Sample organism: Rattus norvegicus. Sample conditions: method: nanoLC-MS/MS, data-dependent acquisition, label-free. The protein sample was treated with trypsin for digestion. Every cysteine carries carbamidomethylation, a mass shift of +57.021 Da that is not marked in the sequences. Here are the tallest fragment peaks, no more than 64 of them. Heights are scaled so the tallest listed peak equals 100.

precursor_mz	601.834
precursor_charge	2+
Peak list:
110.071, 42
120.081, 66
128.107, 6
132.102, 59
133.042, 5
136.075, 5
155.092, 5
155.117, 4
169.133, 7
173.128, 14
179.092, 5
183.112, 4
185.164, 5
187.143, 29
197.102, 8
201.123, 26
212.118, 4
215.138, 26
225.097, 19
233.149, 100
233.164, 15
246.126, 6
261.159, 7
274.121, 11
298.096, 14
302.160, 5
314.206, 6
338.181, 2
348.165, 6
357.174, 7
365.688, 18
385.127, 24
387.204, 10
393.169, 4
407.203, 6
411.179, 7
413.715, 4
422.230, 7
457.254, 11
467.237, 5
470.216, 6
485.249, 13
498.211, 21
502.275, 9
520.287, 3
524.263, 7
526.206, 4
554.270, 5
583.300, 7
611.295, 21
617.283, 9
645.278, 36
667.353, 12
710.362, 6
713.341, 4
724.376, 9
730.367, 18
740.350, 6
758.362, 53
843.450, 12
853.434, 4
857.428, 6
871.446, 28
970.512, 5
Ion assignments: {"132.10": "y1 +L", "233.15": "y2 +T", "261.16": "b2 +FL", "485.25": "b4 +SH", "645.28": "b5 +C", "758.36": "b6 +L", "871.45": "b7 +L", "970.51": "b8 +V", "215.14": "y2-H2O", "314.21": "y3-H2O", "467.24": "b4-H2O", "740.35": "b6-H2O", "853.43": "b7-H2O", "233.16": "a2", "457.25": "a4", "617.28": "a5", "730.37": "a6", "843.45": "a7", "173.13": "internal LS-CO", "183.11": "internal LS-H2O", "197.10": "internal SH-CO", "201.12": "internal LS", "225.10": "internal SH", "246.13": "internal CL-CO", "274.12": "internal CL", "298.10": "internal HC", "338.18": "internal LSH", "385.13": "internal SHC", "387.20": "internal CLL", "411.18": "internal HCL", "498.21": "internal LSHC", "524.26": "internal HCLL", "110.07": "Imm-H", "120.08": "Imm-F", "133.04": "Imm-C(cam)"}
Candidate: FLSHCLLVTL
Reliability: 99%
Other possibilities: none
PTMs: only the fixed ones; Formula: C56H91N13O14S; Share of listed intensity explained: 76%; Bond coverage: 7 of 9; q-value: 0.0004; Precursor neutral mass: 1201.653 Da; Termini: one end was not made by the enzyme; Order not shown by the fragments: F1-L2, S3-H4